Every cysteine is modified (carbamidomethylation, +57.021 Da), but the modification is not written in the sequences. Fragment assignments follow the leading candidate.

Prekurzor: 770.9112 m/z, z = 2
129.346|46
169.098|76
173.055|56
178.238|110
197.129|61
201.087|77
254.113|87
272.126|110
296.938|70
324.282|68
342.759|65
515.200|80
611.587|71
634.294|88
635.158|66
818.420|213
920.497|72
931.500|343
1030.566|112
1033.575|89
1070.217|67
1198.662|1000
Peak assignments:
634.294,y5
818.420,y7 +AL
931.500,y8 +L
1030.566,y9 +V
1198.662,y11 +PA
201.087,b2 +EA
272.126,b3 +A
254.113,b3-H2O
169.098,internal AP
Sequences that fit:
- EAAAPAVLALCDALR, secure, 99%
Modifications: only the fixed ones
Protein: Cysteine--tRNA ligase, cytoplasmic (LOC113508287, A0A7E5X3M7)
Species: Trichoplusia ni
Observed mass: 1539.808 Da

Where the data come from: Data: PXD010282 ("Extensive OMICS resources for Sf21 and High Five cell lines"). Species listed for the study: Spodoptera frugiperda and Trichoplusia ni. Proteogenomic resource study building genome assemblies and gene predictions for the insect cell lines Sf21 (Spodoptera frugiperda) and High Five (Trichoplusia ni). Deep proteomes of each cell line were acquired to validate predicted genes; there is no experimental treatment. Sample conditions: strain: High Five; material: cells; extract: tryptic peptides, high pH reversed-phase prefractionated; method: MaxQuant Andromeda peak list, HCD FTMS. Proteolysis was carried out with trypsin. The software merged each recognised isotope cluster into one peak at charge 1.